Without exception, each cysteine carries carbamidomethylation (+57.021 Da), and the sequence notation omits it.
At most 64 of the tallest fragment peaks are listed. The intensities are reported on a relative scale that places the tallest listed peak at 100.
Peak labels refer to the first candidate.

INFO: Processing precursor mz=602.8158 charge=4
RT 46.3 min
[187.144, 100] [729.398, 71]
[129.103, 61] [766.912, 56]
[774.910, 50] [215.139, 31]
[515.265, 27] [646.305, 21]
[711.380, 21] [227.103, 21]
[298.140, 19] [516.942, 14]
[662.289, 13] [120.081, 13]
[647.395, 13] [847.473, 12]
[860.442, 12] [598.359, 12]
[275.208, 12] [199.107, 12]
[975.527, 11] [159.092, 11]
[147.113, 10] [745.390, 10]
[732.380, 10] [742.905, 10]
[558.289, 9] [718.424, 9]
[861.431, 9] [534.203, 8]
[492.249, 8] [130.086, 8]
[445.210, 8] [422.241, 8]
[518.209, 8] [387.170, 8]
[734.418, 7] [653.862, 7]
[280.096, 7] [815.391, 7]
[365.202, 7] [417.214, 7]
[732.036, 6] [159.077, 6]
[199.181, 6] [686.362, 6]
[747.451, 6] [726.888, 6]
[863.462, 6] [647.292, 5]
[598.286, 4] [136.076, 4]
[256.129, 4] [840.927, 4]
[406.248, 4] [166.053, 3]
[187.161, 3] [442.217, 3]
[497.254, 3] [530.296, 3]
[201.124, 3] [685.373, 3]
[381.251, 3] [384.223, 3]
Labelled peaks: 147.11 -> y1 | 275.21 -> y2 | 406.25 -> y3 | 647.40 -> y5 | 718.42 -> y6 | 847.47 -> y7 | 975.53 -> y8 | 653.86 -> y11^2 | 766.91 -> y13^2 | 732.04 -> y19^3 | 215.14 -> b2 | 598.36 -> b6 | 729.40 -> b7 | 365.20 -> b7^2 | 129.10 -> y1-18 | 130.09 -> y1-17 | 711.38 -> b7-18 | 187.14 -> a2 | 159.08 -> GT internal | 199.11 -> PE-28 internal | 227.10 -> PE internal | 256.13 -> PGT internal | 298.14 -> PEA internal | 384.22 -> KPGT internal | 387.17 -> PGTM internal | 445.21 -> PEAF internal | 534.20 -> PGTMM[Oxidation] internal | 558.29 -> PEAFL internal | 120.08 -> F immonium
Best candidate: TLKPGTMM[Oxidation]PEAFLQEAQIMKK 95%
Mods: oxidation on M8
Chemical formula: C106H178N26O31S3
Calculated monoisotopic mass: 2407.2313 Da
Explained intensity: 64%
Stretches of unproven order: T1-L2, K3-T6, P9-E10, A11-L13, Q17-I18

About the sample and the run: The sample originates from Homo sapiens. Digestion enzyme: trypsin. The data were collected using HCD fragmentation.